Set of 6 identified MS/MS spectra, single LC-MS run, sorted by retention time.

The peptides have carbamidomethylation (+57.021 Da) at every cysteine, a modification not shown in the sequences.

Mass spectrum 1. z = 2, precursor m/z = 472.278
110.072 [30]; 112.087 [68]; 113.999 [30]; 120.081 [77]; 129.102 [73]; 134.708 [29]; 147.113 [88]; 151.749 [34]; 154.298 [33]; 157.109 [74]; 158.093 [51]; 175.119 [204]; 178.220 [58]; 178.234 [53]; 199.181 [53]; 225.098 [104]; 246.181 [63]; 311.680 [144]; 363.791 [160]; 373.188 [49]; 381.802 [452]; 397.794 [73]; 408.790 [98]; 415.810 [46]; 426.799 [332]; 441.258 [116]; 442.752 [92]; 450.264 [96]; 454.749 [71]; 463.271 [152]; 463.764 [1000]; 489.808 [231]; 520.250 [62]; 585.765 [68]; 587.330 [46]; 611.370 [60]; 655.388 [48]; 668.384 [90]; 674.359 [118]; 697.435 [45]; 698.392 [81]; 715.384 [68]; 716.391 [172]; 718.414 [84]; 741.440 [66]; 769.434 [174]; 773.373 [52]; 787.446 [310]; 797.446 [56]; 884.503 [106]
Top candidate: RLGGGLGGTR [highly likely, 90%]
Matched peaks: 175.12: y1+; 674.36: y8+; 787.45: y9+; 441.26: b5+; 611.37: b7+; 668.38: b8+; 769.43: b9+; 157.11: y1-H2O+; 158.09: y1-NH3+; 373.19: y4-NH3+; 741.44: a9+; 463.27: prec-H2O++; 463.76: prec-NH3++; 112.09: imm. R-NH3

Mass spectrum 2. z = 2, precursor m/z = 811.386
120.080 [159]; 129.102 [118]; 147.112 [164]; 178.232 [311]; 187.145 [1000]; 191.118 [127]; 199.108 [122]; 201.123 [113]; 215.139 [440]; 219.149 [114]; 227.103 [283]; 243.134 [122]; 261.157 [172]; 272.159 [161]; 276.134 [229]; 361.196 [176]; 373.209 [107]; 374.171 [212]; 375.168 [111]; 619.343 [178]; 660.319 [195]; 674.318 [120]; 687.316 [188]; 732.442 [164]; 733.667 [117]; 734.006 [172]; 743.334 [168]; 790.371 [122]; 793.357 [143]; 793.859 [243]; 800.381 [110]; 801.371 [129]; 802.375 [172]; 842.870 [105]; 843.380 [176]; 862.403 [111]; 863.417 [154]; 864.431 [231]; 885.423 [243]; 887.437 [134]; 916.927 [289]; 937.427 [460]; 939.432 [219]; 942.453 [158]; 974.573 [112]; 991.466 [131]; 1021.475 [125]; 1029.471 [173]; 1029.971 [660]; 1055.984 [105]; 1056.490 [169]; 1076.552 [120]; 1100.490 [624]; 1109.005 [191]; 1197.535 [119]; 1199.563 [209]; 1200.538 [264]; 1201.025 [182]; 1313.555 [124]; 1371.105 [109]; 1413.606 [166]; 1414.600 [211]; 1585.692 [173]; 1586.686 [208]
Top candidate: GFAFVYFENVDDAK [highly likely, 85%]; or another sequence or form [less likely, 15%]
Matched peaks: 147.11: y1+; 790.37: y7+; 937.43: y8+; 1100.49: y9+; 1199.56: y10+; 276.13: b3+; 129.10: y1-H2O+; 201.12: y2-NH3+; 802.38: prec-H2O++; 120.08: imm. F

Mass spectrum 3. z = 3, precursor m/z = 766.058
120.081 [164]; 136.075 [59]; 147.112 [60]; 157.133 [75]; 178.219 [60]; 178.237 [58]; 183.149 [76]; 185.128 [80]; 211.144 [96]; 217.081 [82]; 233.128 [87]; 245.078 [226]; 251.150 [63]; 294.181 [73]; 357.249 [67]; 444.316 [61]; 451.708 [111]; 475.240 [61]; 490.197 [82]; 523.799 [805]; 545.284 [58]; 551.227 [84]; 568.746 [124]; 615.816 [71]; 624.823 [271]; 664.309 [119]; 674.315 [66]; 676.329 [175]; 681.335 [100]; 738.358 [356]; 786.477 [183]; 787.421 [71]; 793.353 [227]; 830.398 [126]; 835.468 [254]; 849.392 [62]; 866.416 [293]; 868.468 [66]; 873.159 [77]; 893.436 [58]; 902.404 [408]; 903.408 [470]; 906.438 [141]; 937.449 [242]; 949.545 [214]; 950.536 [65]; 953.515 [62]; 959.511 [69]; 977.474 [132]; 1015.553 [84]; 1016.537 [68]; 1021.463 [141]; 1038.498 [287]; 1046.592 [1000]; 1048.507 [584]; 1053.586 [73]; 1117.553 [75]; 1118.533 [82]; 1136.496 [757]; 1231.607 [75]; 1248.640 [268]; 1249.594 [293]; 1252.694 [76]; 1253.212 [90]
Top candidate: LHFFMPGFAPLTAQGSQQYR [highly likely, 90%]
Matched peaks: 681.34: y5+; 738.36: y6+; 866.42: y7+; 937.45: y8+; 1038.50: y9+; 1248.64: y11+; 624.82: y11++; 251.15: b2+; 545.28: b4+; 676.33: b5+; 830.40: b7+; 977.47: b8+; 1048.51: b9+; 664.31: y5-NH3+; 849.39: y7-NH3+; 1021.46: y9-NH3+; 1231.61: y11-NH3+; 615.82: y11-H2O++; 120.08: imm. F; 136.08: imm. Y

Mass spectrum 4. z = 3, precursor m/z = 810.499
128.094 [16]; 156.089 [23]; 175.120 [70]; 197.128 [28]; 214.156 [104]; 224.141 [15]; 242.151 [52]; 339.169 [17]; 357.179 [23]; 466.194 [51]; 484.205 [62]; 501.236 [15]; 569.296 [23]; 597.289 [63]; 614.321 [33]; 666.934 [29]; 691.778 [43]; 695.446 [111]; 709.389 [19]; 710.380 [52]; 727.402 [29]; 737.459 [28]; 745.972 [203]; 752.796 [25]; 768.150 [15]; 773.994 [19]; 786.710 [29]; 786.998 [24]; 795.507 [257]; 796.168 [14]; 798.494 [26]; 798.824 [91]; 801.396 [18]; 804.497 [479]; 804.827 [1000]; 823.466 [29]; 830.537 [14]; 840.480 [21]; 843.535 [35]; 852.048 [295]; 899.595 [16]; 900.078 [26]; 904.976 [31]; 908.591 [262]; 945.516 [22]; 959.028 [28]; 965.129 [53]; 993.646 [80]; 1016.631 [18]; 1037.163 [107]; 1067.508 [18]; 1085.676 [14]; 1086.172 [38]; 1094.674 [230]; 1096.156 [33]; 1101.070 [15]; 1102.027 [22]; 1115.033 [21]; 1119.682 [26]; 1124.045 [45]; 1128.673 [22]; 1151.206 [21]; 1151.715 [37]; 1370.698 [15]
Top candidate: QLDSGLLLVTGPLVINRVPLRR [almost certain, 99%]
Matched peaks: 175.12: y1+; 666.93: y11++; 695.45: y12++; 745.97: y13++; 795.51: y14++; 852.05: y15++; 908.59: y16++; 965.13: y17++; 993.65: y18++; 1037.16: y19++; 691.78: y19+++; 1094.67: y20++; 1151.21: y21++; 242.15: b2+; 357.18: b3+; 501.24: b5+; 614.32: b6+; 727.40: b7+; 840.48: b8+; 737.46: y13-NH3++; 787.00: y14-NH3++; 843.54: y15-NH3++; 899.60: y16-H2O++; 900.08: y16-NH3++; 1085.68: y20-H2O++; 1086.17: y20-NH3++; 224.14: b2-H2O+; 339.17: b3-H2O+; 484.21: b5-NH3+; 597.29: b6-NH3+; 709.39: b7-H2O+; 710.38: b7-NH3+; 823.47: b8-NH3+; 1119.68: b21-NH3++; 214.16: a2+; 804.50: prec-H2O+++; 804.83: prec-NH3+++; 197.13: VP internal; 1151.72: y21++ M+1

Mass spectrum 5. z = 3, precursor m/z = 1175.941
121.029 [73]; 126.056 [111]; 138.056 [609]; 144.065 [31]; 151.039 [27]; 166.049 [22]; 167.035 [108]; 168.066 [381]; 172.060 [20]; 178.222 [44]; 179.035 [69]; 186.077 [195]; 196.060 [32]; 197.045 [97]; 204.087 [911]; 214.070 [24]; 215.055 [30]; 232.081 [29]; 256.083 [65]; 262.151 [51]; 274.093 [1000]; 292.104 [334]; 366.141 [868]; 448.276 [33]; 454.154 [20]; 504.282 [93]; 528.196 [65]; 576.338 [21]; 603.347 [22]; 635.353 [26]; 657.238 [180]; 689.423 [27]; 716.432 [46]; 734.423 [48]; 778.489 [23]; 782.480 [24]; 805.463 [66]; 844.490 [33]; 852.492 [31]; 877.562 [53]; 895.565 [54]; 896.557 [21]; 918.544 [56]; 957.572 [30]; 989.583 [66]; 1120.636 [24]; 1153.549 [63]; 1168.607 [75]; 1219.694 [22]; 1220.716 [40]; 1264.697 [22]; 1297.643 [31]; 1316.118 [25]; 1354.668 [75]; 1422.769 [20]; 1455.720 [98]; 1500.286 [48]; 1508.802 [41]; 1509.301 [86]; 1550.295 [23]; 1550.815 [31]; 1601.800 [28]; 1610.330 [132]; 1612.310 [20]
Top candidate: LLLQQVSLPEVPGEYSMSVTGEGCVYLQTSLK [highly likely, 90%]
Matched peaks: 448.28: y4+; 576.34: y5+; 689.42: y6+; 852.49: y7+; 1168.61: y10+; 1297.64: y11+; 1354.67: y12+; 1455.72: y13+; 1153.55: y21++; 1316.12: y24++; 782.48: b7+; 895.57: b8+; 1220.72: b11+; 877.56: b8-H2O+

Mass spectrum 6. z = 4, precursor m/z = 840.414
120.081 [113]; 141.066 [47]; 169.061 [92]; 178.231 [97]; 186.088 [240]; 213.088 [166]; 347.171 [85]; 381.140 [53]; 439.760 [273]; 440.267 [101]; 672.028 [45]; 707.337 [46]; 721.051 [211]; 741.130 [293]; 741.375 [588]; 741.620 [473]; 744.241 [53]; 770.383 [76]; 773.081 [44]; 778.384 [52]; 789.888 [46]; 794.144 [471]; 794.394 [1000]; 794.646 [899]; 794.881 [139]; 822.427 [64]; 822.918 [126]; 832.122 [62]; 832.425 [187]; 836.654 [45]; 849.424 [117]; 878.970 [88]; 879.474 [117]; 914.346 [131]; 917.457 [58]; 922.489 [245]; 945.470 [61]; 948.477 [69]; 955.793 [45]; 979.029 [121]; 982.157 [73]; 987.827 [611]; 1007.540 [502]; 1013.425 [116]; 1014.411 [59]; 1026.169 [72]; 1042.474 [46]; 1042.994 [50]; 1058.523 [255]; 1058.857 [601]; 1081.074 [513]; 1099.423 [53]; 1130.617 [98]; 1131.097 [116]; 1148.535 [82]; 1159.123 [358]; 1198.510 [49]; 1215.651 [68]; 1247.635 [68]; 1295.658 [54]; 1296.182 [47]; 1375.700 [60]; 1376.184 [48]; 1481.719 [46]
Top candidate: ANPDPNCCLGVFGLSLYTTERDLREVFSK [almost certain, 99%]
Matched peaks: 439.76: y7++; 822.43: y13++; 878.97: y14++; 922.49: y15++; 979.03: y16++; 1007.54: y17++; 672.03: y17+++; 1081.07: y18++; 721.05: y18+++; 1130.62: y19++; 1159.12: y20++; 773.08: y20+++; 1215.65: y21++; 1375.70: y23++; 987.83: y25+++; 1026.17: y26+++; 1058.52: y27+++; 794.14: y27++++; 186.09: b2+; 1099.42: b10+; 1198.51: b11+; 169.06: b2-NH3+; 381.14: b4-NH3+; 120.08: imm. F; 794.39: y27++++ M+1; 794.65: y27++++ M+2; 879.47: y14++ M+1; 1058.86: y27+++ M+1

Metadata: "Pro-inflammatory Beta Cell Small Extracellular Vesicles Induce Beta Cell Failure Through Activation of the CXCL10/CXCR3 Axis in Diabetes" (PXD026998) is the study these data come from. The sample under study is from Mus musculus. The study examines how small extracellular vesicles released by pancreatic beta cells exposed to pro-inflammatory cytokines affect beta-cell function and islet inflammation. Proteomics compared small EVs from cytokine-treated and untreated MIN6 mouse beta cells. The sample: strain: MIN6; material: small extracellular vesicles from beta cells; treatment: pro-inflammatory cytokines. The digestion used trypsin. Precursors were fragmented using HCD; instrument: Orbitrap Fusion Lumos.